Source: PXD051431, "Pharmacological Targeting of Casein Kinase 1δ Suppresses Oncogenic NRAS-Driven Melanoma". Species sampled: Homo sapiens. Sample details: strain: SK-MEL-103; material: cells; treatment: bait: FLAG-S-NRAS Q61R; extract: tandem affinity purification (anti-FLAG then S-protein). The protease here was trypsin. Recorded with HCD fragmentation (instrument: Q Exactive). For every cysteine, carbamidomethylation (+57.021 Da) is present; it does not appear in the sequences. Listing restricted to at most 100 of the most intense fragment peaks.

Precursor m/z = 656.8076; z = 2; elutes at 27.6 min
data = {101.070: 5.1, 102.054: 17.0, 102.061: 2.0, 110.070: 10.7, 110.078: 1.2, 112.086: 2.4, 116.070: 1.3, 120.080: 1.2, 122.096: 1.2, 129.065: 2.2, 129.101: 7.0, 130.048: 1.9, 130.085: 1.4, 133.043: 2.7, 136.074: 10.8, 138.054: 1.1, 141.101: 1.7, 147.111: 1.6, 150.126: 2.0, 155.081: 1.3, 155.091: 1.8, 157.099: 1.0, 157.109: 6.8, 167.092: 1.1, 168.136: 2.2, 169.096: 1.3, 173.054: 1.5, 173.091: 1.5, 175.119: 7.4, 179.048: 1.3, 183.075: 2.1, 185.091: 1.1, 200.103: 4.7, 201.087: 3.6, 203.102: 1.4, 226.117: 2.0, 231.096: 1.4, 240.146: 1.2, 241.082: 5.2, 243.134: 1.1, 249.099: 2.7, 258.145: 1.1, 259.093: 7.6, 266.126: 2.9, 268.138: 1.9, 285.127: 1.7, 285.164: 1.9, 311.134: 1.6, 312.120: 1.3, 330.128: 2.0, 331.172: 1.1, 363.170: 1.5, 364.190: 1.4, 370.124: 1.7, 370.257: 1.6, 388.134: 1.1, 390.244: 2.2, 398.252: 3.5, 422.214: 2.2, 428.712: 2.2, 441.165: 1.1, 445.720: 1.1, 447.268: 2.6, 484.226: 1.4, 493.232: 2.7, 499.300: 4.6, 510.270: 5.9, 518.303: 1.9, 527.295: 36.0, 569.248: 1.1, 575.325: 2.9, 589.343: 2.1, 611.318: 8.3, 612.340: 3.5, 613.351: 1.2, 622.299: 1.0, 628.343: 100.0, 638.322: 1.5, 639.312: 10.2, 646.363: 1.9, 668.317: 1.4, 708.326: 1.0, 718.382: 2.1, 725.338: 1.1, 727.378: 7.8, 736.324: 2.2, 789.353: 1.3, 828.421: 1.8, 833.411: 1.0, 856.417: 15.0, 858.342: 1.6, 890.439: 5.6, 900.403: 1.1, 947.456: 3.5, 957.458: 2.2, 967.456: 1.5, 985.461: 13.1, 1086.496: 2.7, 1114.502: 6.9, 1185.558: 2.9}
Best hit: CYVGDEAQSKR [0.80]
Explained peaks:
ion	m/z
immonium Q	101.070
immonium E	102.054
immonium R-NH3	112.086
a1	133.043
immonium Y	136.074
y1-H2O	157.109
y1	175.119
y3	390.244
y8^2	445.720
y4	518.303
y5	589.343
y6	718.382
y7	833.411
y8	890.439